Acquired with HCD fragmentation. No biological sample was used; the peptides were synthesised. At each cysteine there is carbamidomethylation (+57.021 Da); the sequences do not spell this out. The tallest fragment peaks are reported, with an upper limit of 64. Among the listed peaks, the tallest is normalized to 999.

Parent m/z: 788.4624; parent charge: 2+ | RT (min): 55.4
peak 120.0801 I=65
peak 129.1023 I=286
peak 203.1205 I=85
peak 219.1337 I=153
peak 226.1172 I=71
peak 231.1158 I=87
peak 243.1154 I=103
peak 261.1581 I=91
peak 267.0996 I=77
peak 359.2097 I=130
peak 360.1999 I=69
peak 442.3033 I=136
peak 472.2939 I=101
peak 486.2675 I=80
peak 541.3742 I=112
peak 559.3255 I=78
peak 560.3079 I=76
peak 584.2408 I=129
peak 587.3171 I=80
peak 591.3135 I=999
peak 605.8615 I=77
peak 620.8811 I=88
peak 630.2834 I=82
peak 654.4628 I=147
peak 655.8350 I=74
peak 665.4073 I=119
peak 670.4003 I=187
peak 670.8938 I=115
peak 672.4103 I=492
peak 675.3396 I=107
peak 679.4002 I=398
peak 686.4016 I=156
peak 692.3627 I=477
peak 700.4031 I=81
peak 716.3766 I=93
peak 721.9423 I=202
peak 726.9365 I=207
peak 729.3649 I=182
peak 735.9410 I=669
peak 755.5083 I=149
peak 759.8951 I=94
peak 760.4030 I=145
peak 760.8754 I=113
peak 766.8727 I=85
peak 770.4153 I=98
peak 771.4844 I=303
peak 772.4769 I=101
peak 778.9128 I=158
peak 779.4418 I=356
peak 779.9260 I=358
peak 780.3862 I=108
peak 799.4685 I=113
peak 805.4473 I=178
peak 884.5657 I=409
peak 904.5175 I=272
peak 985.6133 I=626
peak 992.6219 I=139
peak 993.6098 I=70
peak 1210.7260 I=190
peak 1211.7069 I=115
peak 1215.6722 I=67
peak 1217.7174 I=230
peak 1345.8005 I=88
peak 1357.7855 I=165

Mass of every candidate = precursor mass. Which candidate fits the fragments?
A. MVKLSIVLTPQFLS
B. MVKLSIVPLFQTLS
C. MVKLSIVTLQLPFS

A
Per candidate, the matched b and y ions number 20 for A, 14 for B and 13 for C.

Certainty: 99%
Ion assignments: 219.1337 is y2, 591.3135 is y5, 692.3627 is y6, 805.4473 is y7, 904.5175 is y8, 1217.7174 is y11, 1345.8005 is y12, 231.1158 is b2, 359.2097 is b3, 472.2939 is b4, 559.3255 is b5, 672.4103 is b6, 771.4844 is b7, 884.5657 is b8, 985.6133 is b9, 1210.7260 is b11, 605.8615 is b11^2+, 1357.7855 is b12, 679.4002 is b12^2+, 735.9410 is b13^2+, 675.3396 is y6-NH3, 670.4003 is b12-H2O^2+, 670.8938 is b12-NH3^2+, 726.9365 is b13-H2O^2+, 203.1205 is a2, 226.1172 is int. PQ, 261.1581 is int. FL, 442.3033 is int. KLSI, 486.2675 is int. PQFL, 120.0801 is imm. F